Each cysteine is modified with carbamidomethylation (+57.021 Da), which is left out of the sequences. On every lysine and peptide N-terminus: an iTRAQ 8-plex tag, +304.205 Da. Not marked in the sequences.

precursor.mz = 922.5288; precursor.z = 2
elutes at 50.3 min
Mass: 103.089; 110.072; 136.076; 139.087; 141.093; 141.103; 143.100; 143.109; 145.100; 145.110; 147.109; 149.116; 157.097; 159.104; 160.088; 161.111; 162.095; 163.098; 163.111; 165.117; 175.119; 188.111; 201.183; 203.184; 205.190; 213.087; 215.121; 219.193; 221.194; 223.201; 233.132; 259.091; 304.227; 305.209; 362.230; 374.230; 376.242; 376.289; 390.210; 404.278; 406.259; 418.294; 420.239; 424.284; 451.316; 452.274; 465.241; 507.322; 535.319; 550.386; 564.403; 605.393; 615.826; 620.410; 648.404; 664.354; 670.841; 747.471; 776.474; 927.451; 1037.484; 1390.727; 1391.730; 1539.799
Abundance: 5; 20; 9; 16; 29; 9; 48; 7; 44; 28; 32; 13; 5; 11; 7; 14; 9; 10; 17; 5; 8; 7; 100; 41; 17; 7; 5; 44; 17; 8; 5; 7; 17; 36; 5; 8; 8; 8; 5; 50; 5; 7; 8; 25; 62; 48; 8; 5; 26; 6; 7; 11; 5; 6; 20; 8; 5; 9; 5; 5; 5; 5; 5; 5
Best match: VMLVNSMNTVK
Confidence in the match: 0.99
Competing matches: none in contention
Modifications: only the fixed ones; Molecular formula: C66[13C]14H142N20[15N]2O22S2; Precursor mass error: -4.9 ppm; Intensity explained: 22%; Cleavages seen: 6 of 10; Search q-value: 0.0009; Protein: Vinculin (VCL, P18206); Precursor neutral mass: 1843.043 Da; Residues whose order the peaks leave open: N5-T9
Fragment matches: {"305.209": "tag ion", "376.289": "a1", "404.278": "b1", "451.316": "y1", "507.322": "a2", "535.319": "b2", "550.386": "y2", "620.410": "a3", "648.404": "b3", "747.471": "b4"}

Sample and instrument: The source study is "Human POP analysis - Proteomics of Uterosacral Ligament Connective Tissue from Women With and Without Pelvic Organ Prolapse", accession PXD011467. Organism: Homo sapiens. Recorded for this sample: material: uterosacral ligament connective tissue. Proteins were proteolysed with trypsin. The instrument in this experiment was Q Exactive.